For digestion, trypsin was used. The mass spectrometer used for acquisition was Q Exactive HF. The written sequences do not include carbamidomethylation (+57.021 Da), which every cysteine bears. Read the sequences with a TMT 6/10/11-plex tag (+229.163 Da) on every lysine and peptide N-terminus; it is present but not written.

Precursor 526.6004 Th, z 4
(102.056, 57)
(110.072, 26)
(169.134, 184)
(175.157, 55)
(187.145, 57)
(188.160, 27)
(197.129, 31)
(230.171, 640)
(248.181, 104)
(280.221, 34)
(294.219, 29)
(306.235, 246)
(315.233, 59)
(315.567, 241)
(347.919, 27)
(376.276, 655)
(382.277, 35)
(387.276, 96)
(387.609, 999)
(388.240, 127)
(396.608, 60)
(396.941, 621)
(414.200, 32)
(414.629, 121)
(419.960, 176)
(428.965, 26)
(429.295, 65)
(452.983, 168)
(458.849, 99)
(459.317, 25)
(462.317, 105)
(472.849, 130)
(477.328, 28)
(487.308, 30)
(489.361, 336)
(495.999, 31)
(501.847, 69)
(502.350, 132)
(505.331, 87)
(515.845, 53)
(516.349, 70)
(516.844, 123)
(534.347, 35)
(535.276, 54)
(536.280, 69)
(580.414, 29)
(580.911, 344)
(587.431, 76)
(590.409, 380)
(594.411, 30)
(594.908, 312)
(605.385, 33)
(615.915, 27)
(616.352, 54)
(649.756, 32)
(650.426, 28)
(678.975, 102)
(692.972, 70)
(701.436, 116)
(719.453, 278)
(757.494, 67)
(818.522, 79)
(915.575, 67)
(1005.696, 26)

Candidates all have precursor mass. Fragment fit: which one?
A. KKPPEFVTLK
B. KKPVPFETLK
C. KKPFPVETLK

Answer: C (KKPFPVETLK). Count the b and y ions that match: 10 for A, 13 for B and 18 for C.

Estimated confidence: 99%
Peak identities: {"immonium E": 102.056, "internal PV-CO": 169.134, "internal PV": 197.129, "tag ion": 230.171, "b1^2": 294.219, "b2^3": 315.567, "b3^3": 347.919, "y1": 376.276, "b4^3": 396.941, "b5^3": 429.295, "b6^3": 462.317, "b2^2": 472.849, "y2": 489.361, "b7^3": 505.331, "b1": 587.431, "y3": 590.409, "b4^2": 594.908, "b6^2": 692.972, "y4-H2O": 701.436, "y4": 719.453, "b7^2": 757.494, "y5": 818.522, "y6": 915.575}